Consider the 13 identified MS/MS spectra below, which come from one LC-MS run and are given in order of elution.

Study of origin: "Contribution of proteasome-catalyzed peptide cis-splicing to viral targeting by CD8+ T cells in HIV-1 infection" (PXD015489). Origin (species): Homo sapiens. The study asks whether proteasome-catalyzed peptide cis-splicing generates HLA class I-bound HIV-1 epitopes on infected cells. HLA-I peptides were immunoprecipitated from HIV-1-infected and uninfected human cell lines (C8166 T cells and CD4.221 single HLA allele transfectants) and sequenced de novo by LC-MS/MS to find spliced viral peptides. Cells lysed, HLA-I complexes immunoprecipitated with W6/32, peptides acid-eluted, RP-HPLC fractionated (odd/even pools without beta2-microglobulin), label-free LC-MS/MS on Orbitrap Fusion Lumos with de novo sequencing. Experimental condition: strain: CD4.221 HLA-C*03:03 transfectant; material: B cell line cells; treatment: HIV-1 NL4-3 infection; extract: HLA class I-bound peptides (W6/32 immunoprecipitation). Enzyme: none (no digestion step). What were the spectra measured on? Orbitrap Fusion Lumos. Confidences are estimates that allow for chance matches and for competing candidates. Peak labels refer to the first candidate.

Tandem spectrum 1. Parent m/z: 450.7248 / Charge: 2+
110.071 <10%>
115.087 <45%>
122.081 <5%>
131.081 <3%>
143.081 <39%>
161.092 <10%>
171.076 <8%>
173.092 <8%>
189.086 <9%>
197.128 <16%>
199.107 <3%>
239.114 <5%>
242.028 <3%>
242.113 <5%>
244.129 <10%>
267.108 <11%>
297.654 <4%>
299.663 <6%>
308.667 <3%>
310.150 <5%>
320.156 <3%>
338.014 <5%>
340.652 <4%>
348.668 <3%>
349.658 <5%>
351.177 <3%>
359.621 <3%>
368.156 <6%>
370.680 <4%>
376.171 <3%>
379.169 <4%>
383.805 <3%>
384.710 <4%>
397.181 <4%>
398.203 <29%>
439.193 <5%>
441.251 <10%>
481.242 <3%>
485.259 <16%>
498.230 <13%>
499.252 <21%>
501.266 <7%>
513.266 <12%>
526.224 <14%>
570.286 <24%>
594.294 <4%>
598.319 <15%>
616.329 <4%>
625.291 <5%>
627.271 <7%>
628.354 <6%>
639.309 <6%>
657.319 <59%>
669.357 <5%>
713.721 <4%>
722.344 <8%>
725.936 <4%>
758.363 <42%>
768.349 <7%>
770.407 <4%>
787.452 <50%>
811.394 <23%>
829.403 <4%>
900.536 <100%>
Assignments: y6 (657.319); a2 (115.087); y7 (758.363); b2 (143.081); y3 (398.203); y5 (570.286); y8-H2O (811.394); y4 (499.252); internal HE (267.108); internal TS-CO (161.092); H immonium (110.071); b3 (244.129); internal TS (189.086); internal TS-H2O (171.076); internal AT (173.092); y6-H2O (639.309); internal THE (368.156); internal ATHE (439.193); internal TH (239.114); internal ATH (310.150); y8 (829.403); y7-H2O++ (370.680); internal SATH (397.181); y4-H2O (481.242); y6-H2O++ (320.156); b8-H2O++ (376.171)
Potential peptides:
- AATSATHEL - 99%
Modified residues: none
Formula: C37H61N11O15
Bonds covered: 6 of 8

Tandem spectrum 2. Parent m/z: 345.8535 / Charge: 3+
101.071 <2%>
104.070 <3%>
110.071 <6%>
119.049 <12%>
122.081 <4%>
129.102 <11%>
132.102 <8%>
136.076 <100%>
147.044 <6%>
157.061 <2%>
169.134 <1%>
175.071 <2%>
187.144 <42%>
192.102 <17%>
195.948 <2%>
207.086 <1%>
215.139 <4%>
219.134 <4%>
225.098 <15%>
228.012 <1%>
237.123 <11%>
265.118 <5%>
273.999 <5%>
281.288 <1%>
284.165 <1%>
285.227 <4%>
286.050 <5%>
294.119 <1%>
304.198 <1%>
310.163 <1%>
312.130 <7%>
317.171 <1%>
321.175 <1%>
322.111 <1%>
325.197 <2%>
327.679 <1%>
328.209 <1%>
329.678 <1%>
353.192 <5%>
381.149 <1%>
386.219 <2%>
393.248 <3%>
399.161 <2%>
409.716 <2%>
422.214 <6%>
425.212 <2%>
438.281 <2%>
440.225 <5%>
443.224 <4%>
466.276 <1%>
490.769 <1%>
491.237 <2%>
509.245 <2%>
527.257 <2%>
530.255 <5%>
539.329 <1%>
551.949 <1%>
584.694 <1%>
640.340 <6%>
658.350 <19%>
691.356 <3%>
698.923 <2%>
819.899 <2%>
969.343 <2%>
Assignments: Y immonium (136.076); internal TI-CO (187.144); y6 (658.350); internal SH (225.098); a2 (237.123); y1 (132.102); internal SHS (312.130); y6-H2O (640.340); H immonium (110.071); internal KSH (353.192); y5 (530.255); internal KSHS (440.225); b2 (265.118); y4 (443.224); internal TI (215.139); y2 (219.134); internal SS (175.071); internal SHSS (399.161); y4-H2O (425.212); y7++ (386.219); internal SS-H2O (157.061); internal IKSH (466.276); internal SHS-H2O (294.119); y6++ (329.678); internal SH-H2O (207.086)
Potential peptides:
- YTIKSHSSL - 99%
Modified residues: none
Formula: C46H74N12O15
Bonds covered: 6 of 8

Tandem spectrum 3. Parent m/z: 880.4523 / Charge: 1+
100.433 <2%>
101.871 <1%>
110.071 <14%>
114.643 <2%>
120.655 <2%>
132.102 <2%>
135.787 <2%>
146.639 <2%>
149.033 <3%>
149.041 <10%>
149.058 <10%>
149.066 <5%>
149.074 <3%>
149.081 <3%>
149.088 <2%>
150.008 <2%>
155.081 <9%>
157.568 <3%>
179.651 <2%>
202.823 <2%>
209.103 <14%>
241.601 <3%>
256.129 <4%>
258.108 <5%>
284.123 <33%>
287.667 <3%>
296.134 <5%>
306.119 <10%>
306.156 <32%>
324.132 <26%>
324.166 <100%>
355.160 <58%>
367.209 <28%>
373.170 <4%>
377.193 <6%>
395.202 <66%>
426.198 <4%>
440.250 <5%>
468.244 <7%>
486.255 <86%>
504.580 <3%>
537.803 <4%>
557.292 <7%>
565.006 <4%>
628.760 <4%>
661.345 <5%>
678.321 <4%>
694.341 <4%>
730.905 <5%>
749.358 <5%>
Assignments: b3 (324.166); y5 (486.255); b4 (395.202); internal APGE (355.160); internal PGE (284.123); internal HAP (306.156); a4 (367.209); internal HA (209.103); H immonium (110.071); internal PG (155.081); y6 (557.292); y5-H2O (468.244); b4-H2O (377.193); b8 (749.358); internal SHA (296.134); internal GEA (258.108); b7 (678.321); y1 (132.102)
Potential peptides:
- VSHAPGEAL - 99%
Modified residues: none
Formula: C38H61N11O13
Bonds covered: 4 of 8

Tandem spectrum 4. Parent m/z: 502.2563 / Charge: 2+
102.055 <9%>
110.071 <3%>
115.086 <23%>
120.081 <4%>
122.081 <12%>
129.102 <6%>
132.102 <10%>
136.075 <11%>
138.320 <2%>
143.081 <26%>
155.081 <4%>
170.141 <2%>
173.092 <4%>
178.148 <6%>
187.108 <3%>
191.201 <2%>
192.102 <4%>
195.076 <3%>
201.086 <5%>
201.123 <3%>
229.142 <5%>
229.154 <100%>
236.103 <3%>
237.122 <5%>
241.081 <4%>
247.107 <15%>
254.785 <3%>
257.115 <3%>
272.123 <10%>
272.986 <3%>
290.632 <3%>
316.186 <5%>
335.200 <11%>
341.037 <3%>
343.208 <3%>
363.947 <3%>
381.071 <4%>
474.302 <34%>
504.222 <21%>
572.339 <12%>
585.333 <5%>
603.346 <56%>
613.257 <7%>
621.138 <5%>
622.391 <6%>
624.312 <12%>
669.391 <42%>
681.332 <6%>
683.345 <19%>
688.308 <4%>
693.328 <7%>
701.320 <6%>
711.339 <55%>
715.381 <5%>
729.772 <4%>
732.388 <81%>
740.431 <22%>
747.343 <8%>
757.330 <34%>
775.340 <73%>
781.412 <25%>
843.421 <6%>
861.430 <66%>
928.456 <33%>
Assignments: y6 (732.388); y7 (861.430); y5 (603.346); y4 (474.302); b2 (143.081); a2 (115.086); y1 (132.102); b3 (272.123); E immonium (102.055); y7-H2O (843.421); y4-NH3++ (229.142); y5-H2O (585.333); internal SRV (343.208)
Potential peptides:
- AAEEESRVL - 99%
Modified residues: none
Formula: C41H70N12O17
Bonds covered: 5 of 8

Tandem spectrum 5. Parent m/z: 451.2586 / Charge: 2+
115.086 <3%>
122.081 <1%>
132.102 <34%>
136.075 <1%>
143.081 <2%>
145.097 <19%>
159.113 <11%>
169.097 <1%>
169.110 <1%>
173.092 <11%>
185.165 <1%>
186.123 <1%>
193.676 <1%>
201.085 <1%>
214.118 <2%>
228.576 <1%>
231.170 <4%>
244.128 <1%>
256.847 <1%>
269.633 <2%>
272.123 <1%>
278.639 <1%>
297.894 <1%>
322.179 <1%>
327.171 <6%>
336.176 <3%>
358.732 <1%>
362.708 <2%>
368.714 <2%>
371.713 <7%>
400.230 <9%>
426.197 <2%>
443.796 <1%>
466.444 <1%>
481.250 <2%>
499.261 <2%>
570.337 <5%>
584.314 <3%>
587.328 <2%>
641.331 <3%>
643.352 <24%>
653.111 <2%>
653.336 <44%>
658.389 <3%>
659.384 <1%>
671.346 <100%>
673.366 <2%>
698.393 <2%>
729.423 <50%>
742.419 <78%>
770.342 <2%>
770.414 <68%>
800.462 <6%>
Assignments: b7 (671.346); a8 (742.419); b8 (770.414); y7 (729.423); b7-H2O (653.336); y1 (132.102); a7 (643.352); a2 (145.097); b2 (173.092); b4 (400.230); y8 (800.462); b7-H2O++ (327.171); y2 (231.170); y6 (658.389); b6 (584.314); internal AA-CO (115.086); b7++ (336.176); internal AA (143.081); internal PSS (272.123); b3 (244.128)
Potential peptides:
- TAARPSSVL - 99%
Modified residues: none
Formula: C38H68N12O13
Bonds covered: 7 of 8

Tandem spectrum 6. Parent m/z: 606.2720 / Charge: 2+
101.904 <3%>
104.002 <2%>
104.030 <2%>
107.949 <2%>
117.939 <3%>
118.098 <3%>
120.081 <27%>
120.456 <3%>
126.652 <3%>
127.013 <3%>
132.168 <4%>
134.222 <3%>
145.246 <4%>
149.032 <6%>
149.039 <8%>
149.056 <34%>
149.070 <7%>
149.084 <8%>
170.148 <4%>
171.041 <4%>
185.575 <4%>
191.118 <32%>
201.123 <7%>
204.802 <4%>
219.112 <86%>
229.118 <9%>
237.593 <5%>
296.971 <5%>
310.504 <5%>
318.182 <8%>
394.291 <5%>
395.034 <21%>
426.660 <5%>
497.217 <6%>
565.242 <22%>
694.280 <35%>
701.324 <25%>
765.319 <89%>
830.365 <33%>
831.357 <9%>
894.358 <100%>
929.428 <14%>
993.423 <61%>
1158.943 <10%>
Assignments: y7 (894.358); y6 (765.319); b2 (219.112); y8 (993.423); y5 (694.280); y7-CH4SO (830.365); a2 (191.118); F immonium (120.081); y6-CH4SO (701.324); y4 (565.242); y8-CH4SO (929.428); internal VE (229.118); b3 (318.182); internal VE-CO (201.123); y8++ (497.217)
Potential peptides:
- FAVEAENREM[Oxidation] - 99%
Modified residues: oxidation on M10
Formula: C50H78N14O19S
Bonds covered: 5 of 9

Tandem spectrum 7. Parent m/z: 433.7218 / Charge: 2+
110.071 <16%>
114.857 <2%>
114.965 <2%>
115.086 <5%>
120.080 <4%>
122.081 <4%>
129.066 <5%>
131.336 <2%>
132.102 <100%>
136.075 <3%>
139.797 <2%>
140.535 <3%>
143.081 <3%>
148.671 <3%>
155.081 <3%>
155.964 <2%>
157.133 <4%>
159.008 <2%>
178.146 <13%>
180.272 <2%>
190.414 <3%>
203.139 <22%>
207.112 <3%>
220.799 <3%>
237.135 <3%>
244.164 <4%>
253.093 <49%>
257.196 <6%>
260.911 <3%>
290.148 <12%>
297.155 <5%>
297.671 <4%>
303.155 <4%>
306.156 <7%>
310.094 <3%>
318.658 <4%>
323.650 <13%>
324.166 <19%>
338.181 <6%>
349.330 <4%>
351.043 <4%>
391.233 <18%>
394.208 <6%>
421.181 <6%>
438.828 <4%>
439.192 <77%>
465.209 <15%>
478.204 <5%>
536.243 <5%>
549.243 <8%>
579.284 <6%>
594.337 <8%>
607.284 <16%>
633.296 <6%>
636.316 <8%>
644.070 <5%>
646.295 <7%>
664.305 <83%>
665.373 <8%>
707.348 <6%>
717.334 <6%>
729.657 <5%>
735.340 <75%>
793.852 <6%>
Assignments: y1 (132.102); b7 (664.305); b4 (439.192); b8 (735.340); internal HD (253.093); y2 (203.139); b3 (324.166); b6 (607.284); H immonium (110.071); b7-H2O++ (323.650); b3-H2O (306.156); b7-H2O (646.295); b4-H2O (421.181); a8 (707.348); b8-H2O (717.334); a6 (579.284); internal PAGA (297.155); internal AG (129.066); b5 (536.243); internal VH (237.135)
Potential peptides:
- SVHDPAGAL - 99%
Modified residues: none
Formula: C37H59N11O13
Bonds covered: 6 of 8

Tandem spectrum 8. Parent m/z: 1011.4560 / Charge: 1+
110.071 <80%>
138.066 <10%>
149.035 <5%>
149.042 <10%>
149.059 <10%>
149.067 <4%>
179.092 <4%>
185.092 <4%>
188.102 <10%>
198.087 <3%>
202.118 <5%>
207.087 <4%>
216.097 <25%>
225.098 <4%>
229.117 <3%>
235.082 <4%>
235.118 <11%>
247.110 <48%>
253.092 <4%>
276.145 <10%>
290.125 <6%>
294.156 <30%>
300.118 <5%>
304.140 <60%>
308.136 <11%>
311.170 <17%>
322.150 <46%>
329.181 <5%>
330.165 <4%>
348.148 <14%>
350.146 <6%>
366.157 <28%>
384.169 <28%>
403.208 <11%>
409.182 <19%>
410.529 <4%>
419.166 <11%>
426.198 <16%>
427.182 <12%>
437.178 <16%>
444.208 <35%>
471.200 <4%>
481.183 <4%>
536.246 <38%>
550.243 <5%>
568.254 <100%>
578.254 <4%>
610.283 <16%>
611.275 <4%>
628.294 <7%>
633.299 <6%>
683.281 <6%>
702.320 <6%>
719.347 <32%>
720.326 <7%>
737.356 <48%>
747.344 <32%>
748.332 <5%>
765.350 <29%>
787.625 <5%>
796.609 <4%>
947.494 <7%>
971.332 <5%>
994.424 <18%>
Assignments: y5 (568.254); H immonium (110.071); internal PSH-H2O (304.140); a7 (737.356); y2 (247.110); internal PSH (322.150); b4 (444.208); b7-H2O (747.344); b7 (765.350); y3-H2O (366.157); y3 (384.169); b2 (216.097); precursor-NH3 (994.424); b6-H2O (610.283); internal DPSH (437.178); b4-H2O (426.198); b4-NH3 (427.182); internal HP (235.118); a2 (188.102); b6 (628.294); y6 (683.281); y5-H2O (550.243); b3 (329.181); internal DPS (300.118); internal TID (330.165); internal SH-H2O (207.087); y4 (471.200); internal PS (185.092); internal SH (225.098); internal ID (229.117)
Potential peptides:
- NTIDPSHPM - 99%
Modified residues: none
Formula: C42H66N12O15S
Bonds covered: 6 of 8

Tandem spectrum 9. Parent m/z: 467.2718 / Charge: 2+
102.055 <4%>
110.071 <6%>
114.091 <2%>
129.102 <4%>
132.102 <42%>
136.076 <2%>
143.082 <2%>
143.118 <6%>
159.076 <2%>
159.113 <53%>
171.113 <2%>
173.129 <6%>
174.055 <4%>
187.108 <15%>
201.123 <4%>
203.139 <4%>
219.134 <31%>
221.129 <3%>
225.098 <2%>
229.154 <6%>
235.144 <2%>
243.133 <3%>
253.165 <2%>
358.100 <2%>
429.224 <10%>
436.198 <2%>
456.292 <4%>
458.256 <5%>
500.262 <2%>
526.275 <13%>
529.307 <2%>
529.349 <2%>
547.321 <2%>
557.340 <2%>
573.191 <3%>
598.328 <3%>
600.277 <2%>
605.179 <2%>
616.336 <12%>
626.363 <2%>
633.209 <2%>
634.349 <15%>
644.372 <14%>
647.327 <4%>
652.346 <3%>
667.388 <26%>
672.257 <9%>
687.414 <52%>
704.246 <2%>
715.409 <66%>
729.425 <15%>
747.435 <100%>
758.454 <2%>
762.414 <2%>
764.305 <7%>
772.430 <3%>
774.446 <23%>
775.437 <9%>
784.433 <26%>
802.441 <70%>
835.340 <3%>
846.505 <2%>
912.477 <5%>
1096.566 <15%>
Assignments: y7 (747.435); b8 (802.441); b7 (715.409); a2 (159.113); a7 (687.414); y1 (132.102); y2 (219.134); b8-H2O (784.433); a8 (774.446); b2 (187.108); y6 (634.349); y7-H2O (729.425); b6 (644.372); y6-H2O (616.336); b4 (456.292); y2-H2O (201.123); b5 (557.340); a5 (529.349); y8 (846.505); internal SA (159.076); y1-H2O (114.091); b6-H2O (626.363)
Potential peptides:
- SVIRTSASL - 99%
Modified residues: none
Formula: C39H72N12O14
Bonds covered: 8 of 8

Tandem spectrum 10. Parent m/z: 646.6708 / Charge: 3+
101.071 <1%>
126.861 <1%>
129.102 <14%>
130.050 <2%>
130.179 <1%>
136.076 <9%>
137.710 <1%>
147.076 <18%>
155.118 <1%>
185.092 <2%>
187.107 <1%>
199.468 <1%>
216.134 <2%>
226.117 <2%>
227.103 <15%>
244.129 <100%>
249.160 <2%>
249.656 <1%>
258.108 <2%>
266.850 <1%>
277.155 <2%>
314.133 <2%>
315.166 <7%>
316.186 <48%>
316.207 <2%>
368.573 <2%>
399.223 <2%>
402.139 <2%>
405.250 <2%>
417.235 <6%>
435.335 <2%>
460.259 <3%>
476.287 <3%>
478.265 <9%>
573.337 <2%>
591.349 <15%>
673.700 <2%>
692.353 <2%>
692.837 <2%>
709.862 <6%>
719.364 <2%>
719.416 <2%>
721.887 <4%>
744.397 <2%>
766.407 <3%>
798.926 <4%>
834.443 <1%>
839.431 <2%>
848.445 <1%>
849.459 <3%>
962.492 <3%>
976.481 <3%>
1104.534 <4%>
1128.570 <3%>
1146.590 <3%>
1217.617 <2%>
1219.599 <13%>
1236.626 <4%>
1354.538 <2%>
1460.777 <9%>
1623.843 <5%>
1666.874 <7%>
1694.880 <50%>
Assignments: y2 (244.129); b14 (1694.880); y1 (147.076); b5 (591.349); y2-NH3 (227.103); b10 (1219.599); b12 (1460.777); b4 (478.265); Y immonium (136.076); a14 (1666.874); y3 (315.166); b13 (1623.843); b12-H2O++ (721.887); internal KIYA (476.287); y8 (962.492); b4-H2O (460.259); internal YI (277.155); internal SK (216.134); b14-NH3++ (839.431); y1-NH3 (130.050); internal KYI (405.250); b5-H2O (573.337); y2-H2O (226.117); internal YI-CO (249.160); internal QE (258.108); b7 (848.445); b2 (187.107); Q immonium (101.071)
Potential peptides:
- VSKYIQEQNEKIYAPQ - 99%
Modified residues: none
Formula: C87H136N22O28
Bonds covered: 10 of 15

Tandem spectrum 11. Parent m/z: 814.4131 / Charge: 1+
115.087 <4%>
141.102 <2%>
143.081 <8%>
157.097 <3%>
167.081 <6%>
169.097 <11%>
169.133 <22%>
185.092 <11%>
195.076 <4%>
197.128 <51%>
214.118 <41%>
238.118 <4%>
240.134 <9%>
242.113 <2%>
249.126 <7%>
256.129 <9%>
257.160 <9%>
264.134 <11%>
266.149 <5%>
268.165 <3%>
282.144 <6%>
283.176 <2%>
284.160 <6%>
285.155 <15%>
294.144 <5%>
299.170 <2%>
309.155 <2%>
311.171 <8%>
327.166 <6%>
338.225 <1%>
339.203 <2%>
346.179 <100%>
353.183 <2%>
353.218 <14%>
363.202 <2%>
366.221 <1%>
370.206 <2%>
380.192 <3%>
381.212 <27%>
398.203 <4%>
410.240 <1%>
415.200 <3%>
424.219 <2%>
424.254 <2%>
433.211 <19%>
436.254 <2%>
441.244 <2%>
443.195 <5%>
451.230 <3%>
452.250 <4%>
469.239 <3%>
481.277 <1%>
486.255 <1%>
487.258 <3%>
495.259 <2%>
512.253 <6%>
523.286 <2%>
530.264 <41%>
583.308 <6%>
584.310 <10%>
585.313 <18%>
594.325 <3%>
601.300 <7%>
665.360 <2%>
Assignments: y3 (346.179); internal PV (197.128); b3 (214.118); y5 (530.264); internal PSPV (381.212); internal PV-CO (169.133); y4 (433.211); b4 (285.155); internal PS (185.092); internal AP (169.097); internal PSP-H2O (264.134); a4 (257.160); internal AAP (240.134); internal APS (256.129); b2 (143.081); internal AAAP (311.171); y2 (249.126); y6 (601.300); internal SPV (284.160); y5-H2O (512.253); internal AAPS (327.166); internal PSP (282.144); internal PS-H2O (167.081); internal SPV-H2O (266.149); internal APS-H2O (238.118); a2 (115.087); internal PS-CO (157.097); b6 (469.239); b6-H2O (451.230); y4-H2O (415.200); internal AP-CO (141.102); a6 (441.244); b8 (665.360); internal APSP (353.183)
Potential peptides:
- AAAAPSPVM - 95%
- GVGAPSPMV - 5%
More than one sequence is compatible with the scan.
Modified residues: none
Formula: C35H59N9O11S
Bonds covered: 7 of 8

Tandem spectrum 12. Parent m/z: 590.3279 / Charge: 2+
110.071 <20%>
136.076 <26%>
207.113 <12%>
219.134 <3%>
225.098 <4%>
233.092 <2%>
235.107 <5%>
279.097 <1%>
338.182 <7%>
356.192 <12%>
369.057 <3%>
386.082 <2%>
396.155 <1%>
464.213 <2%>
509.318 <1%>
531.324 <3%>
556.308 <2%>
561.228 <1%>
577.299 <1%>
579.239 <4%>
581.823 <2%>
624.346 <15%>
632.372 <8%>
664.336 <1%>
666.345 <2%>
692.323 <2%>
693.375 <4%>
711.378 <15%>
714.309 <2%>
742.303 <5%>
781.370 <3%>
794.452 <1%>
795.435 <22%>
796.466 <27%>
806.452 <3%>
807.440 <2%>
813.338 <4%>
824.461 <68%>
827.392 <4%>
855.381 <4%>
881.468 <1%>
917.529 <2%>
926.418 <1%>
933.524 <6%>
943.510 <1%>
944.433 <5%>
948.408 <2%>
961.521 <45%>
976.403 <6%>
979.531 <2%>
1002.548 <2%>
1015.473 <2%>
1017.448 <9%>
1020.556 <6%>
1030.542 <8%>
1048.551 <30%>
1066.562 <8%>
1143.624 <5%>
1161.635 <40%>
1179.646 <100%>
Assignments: precursor (1179.646); b8 (824.461); b9 (961.521); b10 (1048.551); a8 (796.466); H immonium (110.071); b7 (711.378); b6 (624.346); y3 (356.192); b10-H2O (1030.542); y3-H2O (338.182); a9 (933.524); a10 (1020.556); internal HS (225.098); b8-H2O (806.452); y2 (219.134); y5 (556.308); b8-NH3 (807.440); b9-H2O (943.510); y8 (881.468); b5 (509.318)
Potential peptides:
- RAAPLDSIHSL - 99%
Modified residues: none
Formula: C51H86N16O16
Bonds covered: 7 of 10

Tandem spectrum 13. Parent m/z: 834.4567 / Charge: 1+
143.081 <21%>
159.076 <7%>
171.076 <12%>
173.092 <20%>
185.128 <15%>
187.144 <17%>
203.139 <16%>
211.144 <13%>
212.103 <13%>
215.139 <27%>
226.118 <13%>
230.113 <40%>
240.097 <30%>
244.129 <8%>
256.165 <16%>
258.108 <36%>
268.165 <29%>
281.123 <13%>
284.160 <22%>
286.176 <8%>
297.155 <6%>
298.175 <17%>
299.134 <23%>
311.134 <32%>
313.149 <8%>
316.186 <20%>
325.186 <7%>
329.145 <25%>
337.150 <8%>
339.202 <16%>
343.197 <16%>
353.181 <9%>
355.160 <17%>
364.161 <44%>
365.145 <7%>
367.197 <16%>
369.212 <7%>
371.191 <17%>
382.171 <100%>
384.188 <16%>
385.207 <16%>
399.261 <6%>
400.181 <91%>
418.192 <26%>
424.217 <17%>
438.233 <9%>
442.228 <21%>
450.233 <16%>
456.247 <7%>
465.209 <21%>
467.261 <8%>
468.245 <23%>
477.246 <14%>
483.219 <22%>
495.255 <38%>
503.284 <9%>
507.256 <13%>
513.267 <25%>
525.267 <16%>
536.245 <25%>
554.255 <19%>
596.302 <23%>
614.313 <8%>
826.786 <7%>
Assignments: b5-H2O (400.181); b3 (230.113); b5 (418.192); b6-H2O (513.267); b4-H2O (299.134); b2 (143.081); internal TIT (316.186); internal TIT-H2O (298.175); y2 (203.139); y2-H2O (185.128); b7-H2O (614.313); y3-H2O (286.176); y4-H2O (399.261)
Potential peptides:
- AASSTITAL - 99%
Modified residues: none
Formula: C35H63N9O14
Bonds covered: 4 of 8